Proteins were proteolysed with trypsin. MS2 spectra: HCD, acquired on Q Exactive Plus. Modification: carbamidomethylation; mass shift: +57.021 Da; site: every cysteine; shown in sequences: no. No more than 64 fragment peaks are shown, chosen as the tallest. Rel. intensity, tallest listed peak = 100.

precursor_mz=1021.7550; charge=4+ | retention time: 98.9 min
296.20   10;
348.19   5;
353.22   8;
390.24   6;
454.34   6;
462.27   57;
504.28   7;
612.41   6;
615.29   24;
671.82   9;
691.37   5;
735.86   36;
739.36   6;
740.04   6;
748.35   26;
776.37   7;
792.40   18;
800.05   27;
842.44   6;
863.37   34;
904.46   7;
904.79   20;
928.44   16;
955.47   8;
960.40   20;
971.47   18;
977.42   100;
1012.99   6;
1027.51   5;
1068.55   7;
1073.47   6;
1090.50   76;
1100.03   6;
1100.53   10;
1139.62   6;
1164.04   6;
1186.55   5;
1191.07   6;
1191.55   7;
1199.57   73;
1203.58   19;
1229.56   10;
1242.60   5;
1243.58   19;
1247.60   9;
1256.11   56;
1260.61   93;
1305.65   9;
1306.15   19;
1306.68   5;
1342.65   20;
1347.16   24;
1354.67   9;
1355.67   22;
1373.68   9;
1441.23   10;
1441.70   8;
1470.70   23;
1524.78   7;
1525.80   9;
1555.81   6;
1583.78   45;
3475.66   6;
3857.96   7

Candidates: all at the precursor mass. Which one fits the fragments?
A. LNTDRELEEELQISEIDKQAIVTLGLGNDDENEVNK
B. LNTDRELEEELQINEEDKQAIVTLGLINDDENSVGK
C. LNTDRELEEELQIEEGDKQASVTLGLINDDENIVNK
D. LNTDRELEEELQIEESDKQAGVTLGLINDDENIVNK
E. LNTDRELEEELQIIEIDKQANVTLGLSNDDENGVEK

LNTDRELEEELQINEEDKQAIVTLGLINDDENSVGK, listed as B. Matches (b and y ions) = 11 for A, 29 for B, 11 for C, 11 for D and 12 for E.

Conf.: fairly confident
Fragment matches: 390.24 y4 | 504.28 y5 | 615.29 b10^2 | 671.82 b11^2 | 735.86 b12^2 | 748.35 y7 | 776.37 b19^3 | 792.40 b13^2 | 800.05 b20^3 | 842.44 b7 | 863.37 y8 | 904.46 b23^3 | 904.79 b23^3 iso1 | 960.40 y9-NH3 | 971.47 b8 | 977.42 y9 | 1073.47 y10-NH3 | 1090.50 y10 | 1100.03 b18^2 | 1100.53 b9 | 1164.04 b19^2 | 1186.55 y11-NH3 | 1191.07 b20-NH3^2 | 1199.57 b20^2 | 1203.58 y11 | 1229.56 b10 | 1242.60 y12-H2O | 1243.58 y12-NH3 | 1247.60 b21-NH3^2 | 1256.11 b21^2 | 1260.61 y12 | 1305.65 b22^2 | 1306.15 b22^2 iso1 | 1342.65 b11 | 1347.16 b23-H2O^2 | 1355.67 y13-H2O | 1373.68 y13 | 1441.23 b25^2 | 1470.70 b12 | 1555.81 y15-H2O | 1583.78 b13